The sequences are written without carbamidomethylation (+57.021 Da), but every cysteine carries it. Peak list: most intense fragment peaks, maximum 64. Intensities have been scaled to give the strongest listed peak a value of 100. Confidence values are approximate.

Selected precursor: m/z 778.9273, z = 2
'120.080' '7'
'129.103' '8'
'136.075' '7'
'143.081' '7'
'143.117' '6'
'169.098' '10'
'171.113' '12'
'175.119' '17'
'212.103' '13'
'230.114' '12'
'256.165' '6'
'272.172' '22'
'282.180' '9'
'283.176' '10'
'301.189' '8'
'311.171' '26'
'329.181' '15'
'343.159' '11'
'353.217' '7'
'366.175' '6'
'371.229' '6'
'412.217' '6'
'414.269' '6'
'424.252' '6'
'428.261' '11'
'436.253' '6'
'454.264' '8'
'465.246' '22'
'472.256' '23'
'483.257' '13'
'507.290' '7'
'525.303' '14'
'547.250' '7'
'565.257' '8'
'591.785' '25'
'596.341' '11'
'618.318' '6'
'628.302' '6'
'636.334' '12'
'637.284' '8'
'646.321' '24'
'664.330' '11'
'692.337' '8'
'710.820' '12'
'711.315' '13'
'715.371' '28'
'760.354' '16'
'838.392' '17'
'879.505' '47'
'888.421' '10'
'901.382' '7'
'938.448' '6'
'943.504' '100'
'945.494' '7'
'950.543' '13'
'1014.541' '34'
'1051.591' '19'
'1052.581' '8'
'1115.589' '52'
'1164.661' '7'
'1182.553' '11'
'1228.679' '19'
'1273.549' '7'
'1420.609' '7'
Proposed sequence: AASVLTAPM[+15.9949]ASIGVPR
Est. probability: 99%
Error: +0.5 ppm
Backbone bonds with an ion: 9 of 15
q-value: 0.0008
Stretches of unproven order: P8-I12, G13-V14
Interpreted peaks:
175.119: y1
272.172: y2
428.261: y4
943.504: y9
472.256: y9++
1014.541: y10
1115.589: y11
1228.679: y12
143.081: b2
230.114: b3
329.181: b4
879.505: y9-CH4SO
950.543: y10-CH4SO
1051.591: y11-CH4SO
212.103: b3-H2O
311.171: b4-H2O
424.252: b5-H2O
525.303: b6-H2O
596.341: b7-H2O
301.189: a4
143.117: internal-IG-CO
169.098: internal-AP
171.113: internal-IG
371.229: internal-ASVL

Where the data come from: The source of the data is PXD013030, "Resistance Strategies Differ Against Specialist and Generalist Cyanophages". Sample details: organism: Synechococcus; treatment: cyanophage infection. Protein digestion was performed with trypsin. MS instrument: Q Exactive | fragmentation: HCD.